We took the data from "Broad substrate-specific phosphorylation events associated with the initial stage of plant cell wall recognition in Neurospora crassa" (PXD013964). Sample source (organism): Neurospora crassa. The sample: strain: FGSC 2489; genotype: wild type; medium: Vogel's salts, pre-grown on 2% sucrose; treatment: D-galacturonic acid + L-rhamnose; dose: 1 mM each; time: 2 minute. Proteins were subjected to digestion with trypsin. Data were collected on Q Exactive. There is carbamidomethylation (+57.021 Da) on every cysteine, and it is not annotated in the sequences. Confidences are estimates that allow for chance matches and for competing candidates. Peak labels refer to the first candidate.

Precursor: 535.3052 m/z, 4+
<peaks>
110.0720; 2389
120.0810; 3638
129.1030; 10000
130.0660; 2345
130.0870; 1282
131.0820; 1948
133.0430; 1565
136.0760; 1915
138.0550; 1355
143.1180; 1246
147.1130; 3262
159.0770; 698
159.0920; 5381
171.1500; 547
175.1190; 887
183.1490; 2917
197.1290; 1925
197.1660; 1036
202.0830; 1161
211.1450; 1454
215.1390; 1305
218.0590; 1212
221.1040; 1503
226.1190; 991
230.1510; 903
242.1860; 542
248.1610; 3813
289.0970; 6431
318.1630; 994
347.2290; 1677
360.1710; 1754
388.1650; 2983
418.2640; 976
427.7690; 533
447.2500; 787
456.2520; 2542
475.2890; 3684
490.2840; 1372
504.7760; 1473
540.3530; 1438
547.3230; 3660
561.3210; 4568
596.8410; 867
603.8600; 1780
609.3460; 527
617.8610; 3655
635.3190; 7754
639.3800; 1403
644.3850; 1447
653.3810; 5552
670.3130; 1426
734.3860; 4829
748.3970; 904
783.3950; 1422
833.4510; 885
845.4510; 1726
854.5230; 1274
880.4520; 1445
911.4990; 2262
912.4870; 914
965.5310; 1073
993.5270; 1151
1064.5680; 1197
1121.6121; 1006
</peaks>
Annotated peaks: 129.1030 [y1-H2O], 635.3190 [y6], 289.0970 [int CGA], 653.3810 [b12++], 734.3860 [y7], 561.3210 [b10++], 248.1610 [y2], 475.2890 [y5], 617.8610 [b11++], 147.1130 [y1], 388.1650 [int VCGA], 456.2520 [b8++], 911.4990 [b8], 347.2290 [y3], 133.0430 [imm. C(cam)], 504.7760 [b9++], 130.0870 [y1-NH3], 318.1630 [y6++], 418.2640 [y4], 230.1510 [y2-H2O], 833.4510 [y8], 447.2500 [b8-H2O++], 242.1860 [b2], 609.3460 [b11-NH3++]
Top hit: KLTAERPDPILAVVCGAVTK (confidence 99%)
Modified residues: only the fixed ones | Monoisotopic mass: 2137.1929 Da | Precursor mass error: -0.6 ppm | Explained intensity: 53% | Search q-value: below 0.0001 | Organism: Neurospora crassa | Order not shown by the fragments: K1-L2, T3-D8